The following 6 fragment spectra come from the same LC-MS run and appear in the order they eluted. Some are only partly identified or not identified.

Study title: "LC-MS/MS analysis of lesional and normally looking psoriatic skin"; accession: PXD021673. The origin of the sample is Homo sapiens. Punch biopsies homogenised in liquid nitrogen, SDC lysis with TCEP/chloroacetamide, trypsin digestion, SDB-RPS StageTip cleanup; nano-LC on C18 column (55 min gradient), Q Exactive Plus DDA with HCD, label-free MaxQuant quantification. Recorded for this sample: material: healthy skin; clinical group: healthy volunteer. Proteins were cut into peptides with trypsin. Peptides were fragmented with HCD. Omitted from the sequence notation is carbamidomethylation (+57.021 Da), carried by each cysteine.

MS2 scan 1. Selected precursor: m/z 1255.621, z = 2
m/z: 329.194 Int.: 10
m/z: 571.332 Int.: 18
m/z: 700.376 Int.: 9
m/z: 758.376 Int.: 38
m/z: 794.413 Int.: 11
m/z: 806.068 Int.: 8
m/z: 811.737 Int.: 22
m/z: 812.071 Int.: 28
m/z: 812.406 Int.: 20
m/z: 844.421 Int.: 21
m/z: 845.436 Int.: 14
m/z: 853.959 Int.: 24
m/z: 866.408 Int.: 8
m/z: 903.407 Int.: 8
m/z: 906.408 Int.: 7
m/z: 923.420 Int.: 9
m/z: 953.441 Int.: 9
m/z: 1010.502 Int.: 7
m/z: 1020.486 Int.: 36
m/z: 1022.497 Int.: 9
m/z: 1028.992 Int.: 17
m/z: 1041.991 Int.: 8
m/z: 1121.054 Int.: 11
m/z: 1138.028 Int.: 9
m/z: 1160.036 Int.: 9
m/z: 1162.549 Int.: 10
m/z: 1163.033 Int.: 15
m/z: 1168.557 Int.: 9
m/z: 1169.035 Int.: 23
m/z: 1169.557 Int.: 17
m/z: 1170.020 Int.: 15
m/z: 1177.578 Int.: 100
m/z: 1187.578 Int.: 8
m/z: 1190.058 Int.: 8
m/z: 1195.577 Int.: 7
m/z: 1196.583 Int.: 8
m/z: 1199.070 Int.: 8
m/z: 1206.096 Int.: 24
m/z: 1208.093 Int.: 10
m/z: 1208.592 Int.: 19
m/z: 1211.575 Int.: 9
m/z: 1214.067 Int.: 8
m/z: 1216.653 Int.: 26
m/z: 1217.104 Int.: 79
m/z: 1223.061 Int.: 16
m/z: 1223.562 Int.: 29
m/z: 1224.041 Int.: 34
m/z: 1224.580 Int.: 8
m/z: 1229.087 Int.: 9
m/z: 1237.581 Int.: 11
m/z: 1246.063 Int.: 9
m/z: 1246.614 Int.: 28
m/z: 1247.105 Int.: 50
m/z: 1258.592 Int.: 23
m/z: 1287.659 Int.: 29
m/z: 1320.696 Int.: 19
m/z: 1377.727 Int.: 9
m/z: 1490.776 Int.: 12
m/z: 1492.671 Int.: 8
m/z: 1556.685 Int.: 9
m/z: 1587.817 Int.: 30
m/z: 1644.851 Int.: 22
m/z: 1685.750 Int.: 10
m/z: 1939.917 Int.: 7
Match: VGP[+15.9949]P[+15.9949]GPSGNAGPP[+15.9949]GPP[+15.9949]GPAGKEGGKGPR (prob. 0.30); else another sequence or form (prob. 0.70)
Fragment annotation:
y3 329.194
y6 571.332
y7 700.376
y17++ 794.413
b10 866.408
b11-NH3 906.408
b11 923.420
b12 1020.486
y25++ 1121.054
b27++ 1168.557
y26++ 1177.578
y27++ 1206.096
p-H2O++ 1246.614
p-NH3++ 1247.105
y14 1320.696
y15 1377.727
y16 1490.776
y17 1587.817
y18 1644.851
b22 1939.917

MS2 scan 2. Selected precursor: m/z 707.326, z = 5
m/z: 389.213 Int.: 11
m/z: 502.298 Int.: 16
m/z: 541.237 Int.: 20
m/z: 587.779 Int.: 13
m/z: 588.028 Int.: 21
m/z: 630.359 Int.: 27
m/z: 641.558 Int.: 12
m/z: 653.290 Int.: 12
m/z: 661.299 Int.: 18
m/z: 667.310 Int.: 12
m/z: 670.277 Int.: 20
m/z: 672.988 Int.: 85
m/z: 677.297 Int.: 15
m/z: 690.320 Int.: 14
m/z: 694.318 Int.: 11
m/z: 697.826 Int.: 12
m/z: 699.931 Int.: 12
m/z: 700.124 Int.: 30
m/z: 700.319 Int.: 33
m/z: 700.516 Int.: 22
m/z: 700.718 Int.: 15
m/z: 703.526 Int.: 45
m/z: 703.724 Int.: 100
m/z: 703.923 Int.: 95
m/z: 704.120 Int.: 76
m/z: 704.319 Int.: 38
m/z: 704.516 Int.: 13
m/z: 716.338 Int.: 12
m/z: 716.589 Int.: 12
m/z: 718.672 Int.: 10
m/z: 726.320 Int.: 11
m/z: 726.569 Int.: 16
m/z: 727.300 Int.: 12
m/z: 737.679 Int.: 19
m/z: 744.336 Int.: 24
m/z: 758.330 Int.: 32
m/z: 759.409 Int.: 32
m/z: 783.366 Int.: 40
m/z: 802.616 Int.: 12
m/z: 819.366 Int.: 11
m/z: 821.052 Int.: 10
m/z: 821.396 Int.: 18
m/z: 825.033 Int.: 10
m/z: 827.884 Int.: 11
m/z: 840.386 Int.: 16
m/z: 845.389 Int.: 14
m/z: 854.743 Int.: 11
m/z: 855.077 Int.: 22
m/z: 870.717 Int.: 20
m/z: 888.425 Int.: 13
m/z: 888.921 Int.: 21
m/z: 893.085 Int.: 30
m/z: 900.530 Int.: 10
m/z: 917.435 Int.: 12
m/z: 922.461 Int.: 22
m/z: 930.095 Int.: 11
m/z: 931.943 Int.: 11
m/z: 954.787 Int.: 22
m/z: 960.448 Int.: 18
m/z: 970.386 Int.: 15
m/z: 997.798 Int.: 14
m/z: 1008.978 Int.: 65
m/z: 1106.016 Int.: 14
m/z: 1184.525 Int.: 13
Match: HSTSQEGQDTIHGHPGSSSGGRQGSHYEQLVDR isolated at M+1 (prob. 0.99)
Fragment annotation:
y3 389.213
y4 502.298
b5 541.237
y5 630.359
b12++ 661.299
b6 670.277
y19+++ 672.988
p-H2O^5 703.526
p-NH3^5 703.724
p-NH3^5 isotope 703.923
p-NH3^5 2nd isotope 704.120
p-NH3^5 3rd isotope 704.319
y20+++ 718.672
b7 727.300
y21+++ 737.679
b14++ 758.330
y22+++ 783.366
y23+++ 821.052
b25+++ 825.033
y24+++ 854.743
y24+++ isotope 855.077
b26+++ 870.717
y16++ 888.425
y16++ isotope 888.921
y25+++ 893.085
y7 922.461
y17++ 931.943
y27+++ 954.787
y18++ 960.448
b9 970.386
y28+++ 997.798
y19++ 1008.978
y21++ 1106.016
b11 1184.525

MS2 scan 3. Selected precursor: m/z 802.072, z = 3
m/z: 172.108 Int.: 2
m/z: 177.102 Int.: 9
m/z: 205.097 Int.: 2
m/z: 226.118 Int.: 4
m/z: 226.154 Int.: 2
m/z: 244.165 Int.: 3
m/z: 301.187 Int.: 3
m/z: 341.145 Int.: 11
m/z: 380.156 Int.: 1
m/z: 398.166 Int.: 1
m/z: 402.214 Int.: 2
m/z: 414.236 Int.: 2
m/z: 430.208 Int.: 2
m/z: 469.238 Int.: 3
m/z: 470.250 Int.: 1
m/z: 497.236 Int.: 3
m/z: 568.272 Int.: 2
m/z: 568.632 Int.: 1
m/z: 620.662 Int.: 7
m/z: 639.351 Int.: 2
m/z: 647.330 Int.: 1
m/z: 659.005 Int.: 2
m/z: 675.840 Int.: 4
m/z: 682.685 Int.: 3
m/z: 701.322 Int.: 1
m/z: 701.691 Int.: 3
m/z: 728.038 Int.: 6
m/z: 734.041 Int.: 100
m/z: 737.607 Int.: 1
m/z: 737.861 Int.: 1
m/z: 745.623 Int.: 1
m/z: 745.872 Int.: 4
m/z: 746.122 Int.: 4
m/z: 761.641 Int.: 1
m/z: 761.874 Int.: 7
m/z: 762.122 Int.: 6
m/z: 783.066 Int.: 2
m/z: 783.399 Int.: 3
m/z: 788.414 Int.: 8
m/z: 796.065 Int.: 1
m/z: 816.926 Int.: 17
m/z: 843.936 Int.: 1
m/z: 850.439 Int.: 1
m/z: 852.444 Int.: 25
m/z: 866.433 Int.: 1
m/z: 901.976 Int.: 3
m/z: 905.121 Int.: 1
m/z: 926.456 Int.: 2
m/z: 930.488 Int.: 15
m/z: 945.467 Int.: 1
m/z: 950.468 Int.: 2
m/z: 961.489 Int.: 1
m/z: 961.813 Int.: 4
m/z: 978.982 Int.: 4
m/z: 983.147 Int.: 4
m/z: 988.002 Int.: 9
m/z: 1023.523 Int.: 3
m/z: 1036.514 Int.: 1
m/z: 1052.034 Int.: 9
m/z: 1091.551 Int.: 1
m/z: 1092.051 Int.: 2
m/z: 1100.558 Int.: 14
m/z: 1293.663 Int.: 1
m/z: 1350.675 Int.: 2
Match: GFPGADGVAGPKGPAGERGSP[+15.9949]GPAGPK (prob. 0.65); else another sequence or form (prob. 0.35)
Fragment annotation:
a2 177.102
b2 205.097
internal PGA 226.118
y2-H2O 226.154
y2 244.165
y3 301.187
internal PGAD 341.145
internal PGADG 398.166
a5 402.214
b5 430.208
y10++ 470.250
internal PGADGV 497.236
y7 639.351
y14++ 647.330
y15++ 675.840
b8 701.322
y24+++ 701.691
y25+++ 734.041
y26+++ 783.066
y9 783.399
y17++ 788.414
p-H2O+++ 796.065
y18++ 816.926
y19-NH3++ 843.936
y19++ 852.444
y20++ 901.976
y21++ 930.488
y22++ 988.002
y23++ 1023.523
b12-H2O 1036.514
y24++ 1052.034
y25-H2O++ 1091.551
y25-NH3++ 1092.051
y25++ 1100.558
y14 1293.663
y15 1350.675

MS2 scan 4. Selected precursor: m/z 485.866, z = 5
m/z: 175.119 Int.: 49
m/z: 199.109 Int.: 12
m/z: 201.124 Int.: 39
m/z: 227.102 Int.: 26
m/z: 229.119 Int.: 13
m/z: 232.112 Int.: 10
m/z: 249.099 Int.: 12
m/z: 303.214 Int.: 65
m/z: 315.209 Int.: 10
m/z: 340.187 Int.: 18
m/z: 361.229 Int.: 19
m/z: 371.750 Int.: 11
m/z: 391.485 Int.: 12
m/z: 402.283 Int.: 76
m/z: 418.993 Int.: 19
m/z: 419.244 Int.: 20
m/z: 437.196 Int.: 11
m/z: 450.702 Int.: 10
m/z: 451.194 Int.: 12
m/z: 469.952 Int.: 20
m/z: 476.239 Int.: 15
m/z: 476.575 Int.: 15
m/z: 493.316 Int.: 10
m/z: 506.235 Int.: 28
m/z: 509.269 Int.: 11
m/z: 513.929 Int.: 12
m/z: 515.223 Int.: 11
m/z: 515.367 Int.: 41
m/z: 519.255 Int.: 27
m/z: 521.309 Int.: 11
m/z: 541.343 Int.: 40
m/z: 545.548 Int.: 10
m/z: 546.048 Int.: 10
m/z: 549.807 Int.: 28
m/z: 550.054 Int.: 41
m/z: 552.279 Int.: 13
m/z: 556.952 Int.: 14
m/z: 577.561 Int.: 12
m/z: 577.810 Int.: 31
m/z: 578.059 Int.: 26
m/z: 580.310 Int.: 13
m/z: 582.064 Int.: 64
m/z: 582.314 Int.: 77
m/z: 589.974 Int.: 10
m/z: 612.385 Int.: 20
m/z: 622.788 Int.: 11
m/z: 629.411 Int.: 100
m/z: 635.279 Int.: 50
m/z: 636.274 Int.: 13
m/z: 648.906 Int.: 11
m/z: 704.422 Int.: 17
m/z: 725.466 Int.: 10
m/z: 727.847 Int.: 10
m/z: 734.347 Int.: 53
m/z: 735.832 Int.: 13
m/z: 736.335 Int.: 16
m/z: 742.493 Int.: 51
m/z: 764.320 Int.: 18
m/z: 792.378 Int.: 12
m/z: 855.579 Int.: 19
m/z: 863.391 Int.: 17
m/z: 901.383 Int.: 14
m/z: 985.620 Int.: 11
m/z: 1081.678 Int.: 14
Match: VESRFDEHQSKPEILNLVKR isolated at M+1 (prob. 0.99)
Fragment annotation:
y1 175.119
internal PE-CO 199.109
a2 201.124
internal PE 227.102
b2 229.119
y2 303.214
y5++ 315.209
internal PEI 340.187
y9+++ 361.229
y6++ 371.750
y3 402.283
internal SRFD 506.235
y4 515.367
y13+++ 521.309
y9++ 541.343
y5-NH3 612.385
y5 629.411
y11++ 648.906
y12-NH3++ 704.422
y6-NH3 725.466
b6 734.347
y6 742.493
y7 855.579
b7 863.391
y9 1081.678

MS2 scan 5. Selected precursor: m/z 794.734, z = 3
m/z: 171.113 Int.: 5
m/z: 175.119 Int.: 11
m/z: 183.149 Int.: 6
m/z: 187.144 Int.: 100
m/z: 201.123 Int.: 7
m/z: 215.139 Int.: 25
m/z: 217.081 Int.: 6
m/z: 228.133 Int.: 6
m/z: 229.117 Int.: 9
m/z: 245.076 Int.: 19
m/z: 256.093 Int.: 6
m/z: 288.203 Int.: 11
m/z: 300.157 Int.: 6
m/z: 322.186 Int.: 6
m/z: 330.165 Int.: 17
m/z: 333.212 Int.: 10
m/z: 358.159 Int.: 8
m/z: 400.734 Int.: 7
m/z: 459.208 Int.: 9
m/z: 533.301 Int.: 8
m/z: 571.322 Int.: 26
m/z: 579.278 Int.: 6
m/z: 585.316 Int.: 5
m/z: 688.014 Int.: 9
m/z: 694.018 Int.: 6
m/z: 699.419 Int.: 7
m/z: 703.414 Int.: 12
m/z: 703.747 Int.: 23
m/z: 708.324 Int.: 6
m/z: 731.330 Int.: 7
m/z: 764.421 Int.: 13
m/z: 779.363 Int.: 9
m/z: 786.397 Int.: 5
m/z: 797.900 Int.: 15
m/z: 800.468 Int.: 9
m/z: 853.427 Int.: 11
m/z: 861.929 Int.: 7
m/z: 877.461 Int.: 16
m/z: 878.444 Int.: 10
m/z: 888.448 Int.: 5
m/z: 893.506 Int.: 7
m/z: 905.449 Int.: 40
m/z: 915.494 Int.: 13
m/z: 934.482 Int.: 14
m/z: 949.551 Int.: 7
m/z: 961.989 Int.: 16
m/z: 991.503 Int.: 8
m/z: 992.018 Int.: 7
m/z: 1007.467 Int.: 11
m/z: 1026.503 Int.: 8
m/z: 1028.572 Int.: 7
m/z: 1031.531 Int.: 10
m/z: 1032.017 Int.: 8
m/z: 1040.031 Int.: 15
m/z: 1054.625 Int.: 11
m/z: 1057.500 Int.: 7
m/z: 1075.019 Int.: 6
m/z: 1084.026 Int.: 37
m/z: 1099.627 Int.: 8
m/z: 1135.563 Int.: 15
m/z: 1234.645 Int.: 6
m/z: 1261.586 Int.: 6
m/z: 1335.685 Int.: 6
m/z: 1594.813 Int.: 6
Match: TLDELSQGTTTVKEVAEMDSVK isolated at M+1 (prob. 0.99)
Fragment annotation:
internal VA 171.113
a2 187.144
internal LS 201.123
b2 215.139
internal DE-CO 217.081
internal LD 229.117
internal DE 245.076
internal EVA 300.157
b3 330.165
y3 333.212
internal LDE 358.159
b4 459.208
y5 579.278
y6 708.324
y7 779.363
y15++ 797.900
y16-NH3++ 853.427
y16++ 861.929
y17++ 905.449
y18++ 961.989
y9 1007.467
y19++ 1026.503
y20-H2O++ 1075.019
y20++ 1084.026
y10 1135.563
y11 1234.645
y12 1335.685
y15 1594.813

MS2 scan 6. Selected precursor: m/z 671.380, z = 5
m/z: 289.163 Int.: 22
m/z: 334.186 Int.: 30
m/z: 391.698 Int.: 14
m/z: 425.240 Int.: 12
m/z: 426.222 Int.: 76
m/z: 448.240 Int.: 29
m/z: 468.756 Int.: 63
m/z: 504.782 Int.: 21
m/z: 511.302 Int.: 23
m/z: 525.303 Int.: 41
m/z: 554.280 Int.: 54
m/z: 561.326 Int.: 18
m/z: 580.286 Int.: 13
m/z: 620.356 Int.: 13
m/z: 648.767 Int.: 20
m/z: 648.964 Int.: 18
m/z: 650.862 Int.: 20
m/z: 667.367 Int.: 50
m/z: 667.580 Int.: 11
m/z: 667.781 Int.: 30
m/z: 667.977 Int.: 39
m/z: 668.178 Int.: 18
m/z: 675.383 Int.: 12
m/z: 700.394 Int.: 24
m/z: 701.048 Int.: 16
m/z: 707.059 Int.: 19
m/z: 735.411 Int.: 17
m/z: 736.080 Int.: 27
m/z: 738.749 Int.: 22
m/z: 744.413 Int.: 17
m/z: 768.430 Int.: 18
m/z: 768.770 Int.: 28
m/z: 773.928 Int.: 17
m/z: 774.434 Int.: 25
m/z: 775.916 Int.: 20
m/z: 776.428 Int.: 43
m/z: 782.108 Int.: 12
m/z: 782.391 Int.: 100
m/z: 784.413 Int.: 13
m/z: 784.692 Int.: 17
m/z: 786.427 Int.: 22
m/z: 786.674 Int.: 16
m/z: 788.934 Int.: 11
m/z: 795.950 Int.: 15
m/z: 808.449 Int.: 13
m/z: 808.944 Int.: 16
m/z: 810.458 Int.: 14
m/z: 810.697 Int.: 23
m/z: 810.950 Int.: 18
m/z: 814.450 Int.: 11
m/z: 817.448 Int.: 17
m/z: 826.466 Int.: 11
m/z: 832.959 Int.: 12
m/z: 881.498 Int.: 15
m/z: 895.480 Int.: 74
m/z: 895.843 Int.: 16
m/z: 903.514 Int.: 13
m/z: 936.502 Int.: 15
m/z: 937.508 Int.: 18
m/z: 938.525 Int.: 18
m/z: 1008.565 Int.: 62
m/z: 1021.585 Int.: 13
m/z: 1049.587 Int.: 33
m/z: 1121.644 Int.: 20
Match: LSQNHISRIPPGVFSKLENLLLLDLQHNR isolated at M+1 (prob. 0.99)
Fragment annotation:
y2 289.163
y5++ 334.186
y6++ 391.698
y3 426.222
y7++ 448.240
b8++ 468.756
y8++ 504.782
b9++ 525.303
y4 554.280
y9++ 561.326
b5 580.286
b12++ 650.862
y5 667.367
p-H2O^5 667.580
p-NH3^5 667.781
p-NH3^5 isotope 667.977
p-NH3^5 2nd isotope 668.178
b13++ 700.394
y19+++ 736.080
b20+++ 744.413
y20+++ 768.430
y20+++ isotope 768.770
b14++ 773.928
b14++ isotope 774.434
b21+++ 782.108
y6 782.391
y13++ 795.950
b15-H2O++ 808.449
b15-NH3++ 808.944
b15++ 817.448
b16++ 881.498
y7 895.480
b24+++ 895.843
y15++ 903.514
b8 936.502
b8 isotope 937.508
y8 1008.565
a9 1021.585
b9 1049.587
y9 1121.644